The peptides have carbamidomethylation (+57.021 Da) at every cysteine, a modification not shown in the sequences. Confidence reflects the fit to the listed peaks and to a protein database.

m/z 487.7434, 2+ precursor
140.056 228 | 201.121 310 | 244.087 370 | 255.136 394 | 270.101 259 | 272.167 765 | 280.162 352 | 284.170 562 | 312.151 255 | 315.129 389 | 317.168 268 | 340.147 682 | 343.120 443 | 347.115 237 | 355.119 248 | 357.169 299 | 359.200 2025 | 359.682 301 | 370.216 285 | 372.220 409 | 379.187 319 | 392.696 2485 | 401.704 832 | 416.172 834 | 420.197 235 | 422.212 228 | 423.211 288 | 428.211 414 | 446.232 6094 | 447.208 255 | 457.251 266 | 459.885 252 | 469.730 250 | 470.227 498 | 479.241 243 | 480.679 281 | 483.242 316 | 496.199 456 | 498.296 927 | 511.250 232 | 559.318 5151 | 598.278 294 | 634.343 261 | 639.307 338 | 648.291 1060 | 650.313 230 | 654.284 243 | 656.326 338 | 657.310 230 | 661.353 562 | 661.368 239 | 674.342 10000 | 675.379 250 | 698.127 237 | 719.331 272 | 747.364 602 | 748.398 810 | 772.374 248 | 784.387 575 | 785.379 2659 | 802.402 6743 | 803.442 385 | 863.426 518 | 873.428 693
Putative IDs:
- TAQDLSSPR (prob. 99%)
Mods: none
Elemental formula: C39H67N13O16
Calculated mass: 973.4829 Da
Mass error: -10.9 ppm
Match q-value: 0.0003
Neutral mass: 973.472 Da
Order taken from the database: P8-R9
Ion assignments: y2 at 272.167 | y3 at 359.200 | y4 at 446.232 | y5 at 559.318 | y5^2+ at 280.162 | y6 at 674.342 | y7 at 802.402 | y7^2+ at 401.704 | y8 at 873.428 | b4 at 416.172 | y6-18 at 656.326 | y6-17 at 657.310 | y7-18 at 784.387 | y7-17 at 785.379 | y7-18^2+ at 392.696 | y8-18^2+ at 428.211 | b5-18 at 511.250 | b6-18 at 598.278 | p-17^2+ at 479.241 | internal LS at 201.121 | internal AQD at 315.129

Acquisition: The specimen is from Homo sapiens. The study asks which C-terminal tail residues of glucagon-family class B1 GPCRs (GCGR, GIPR, GLP-1R) become phosphorylated after agonist stimulation. In this bottom-up dataset, HEK293-derived cells transiently expressing FLAG-tagged GCGR or GIPR were stimulated for 10 min with 1 µM native peptide agonist or DMSO vehicle. In a further GCGR experiment, cells were treated with a biotinylated agonist or antagonist and the receptor was enriched on streptavidin. Receptors were immunoprecipitated or enriched and digested with trypsin for phosphopeptide quantification. Sample conditions: strain: FreeStyle 293-F; material: cells; treatment: vehicle (DMSO); time: 10 min. Protein digestion was performed with trypsin.